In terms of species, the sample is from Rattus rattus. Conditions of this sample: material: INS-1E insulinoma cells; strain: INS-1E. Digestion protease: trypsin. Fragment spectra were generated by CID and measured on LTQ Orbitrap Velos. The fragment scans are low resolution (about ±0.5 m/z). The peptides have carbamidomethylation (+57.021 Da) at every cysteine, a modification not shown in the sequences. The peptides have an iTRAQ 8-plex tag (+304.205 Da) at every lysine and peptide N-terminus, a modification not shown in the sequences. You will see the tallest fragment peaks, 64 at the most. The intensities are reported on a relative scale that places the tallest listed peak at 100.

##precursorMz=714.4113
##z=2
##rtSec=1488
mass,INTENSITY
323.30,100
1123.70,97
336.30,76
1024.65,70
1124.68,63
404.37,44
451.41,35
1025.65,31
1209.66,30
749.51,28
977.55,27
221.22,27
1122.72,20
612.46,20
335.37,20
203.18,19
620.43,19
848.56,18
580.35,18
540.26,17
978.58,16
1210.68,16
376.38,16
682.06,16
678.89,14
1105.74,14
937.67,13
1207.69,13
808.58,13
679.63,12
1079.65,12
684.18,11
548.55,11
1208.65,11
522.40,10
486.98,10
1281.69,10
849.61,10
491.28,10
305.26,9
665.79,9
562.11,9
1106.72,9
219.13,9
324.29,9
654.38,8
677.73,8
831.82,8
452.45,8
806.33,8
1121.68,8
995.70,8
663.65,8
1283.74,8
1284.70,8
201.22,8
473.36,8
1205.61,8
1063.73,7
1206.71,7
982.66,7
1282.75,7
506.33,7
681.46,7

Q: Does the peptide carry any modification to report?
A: No.

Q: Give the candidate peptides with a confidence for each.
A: VSEEVEK
Certainty: 99%

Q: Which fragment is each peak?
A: 451.41 y(1), 580.35 y(2), 679.63 y(3), 808.58 y(4), 937.67 y(5), 1024.65 y(6), 404.37 b(1), 491.28 b(2), 620.43 b(3), 749.51 b(4), 848.56 b(5), 977.55 b(6), 473.36 b(2)-H2O, 376.38 a(1), 452.45 y(1) M+1, 849.61 b(5) M+1, 978.58 b(6) M+1, 1025.65 y(6) M+1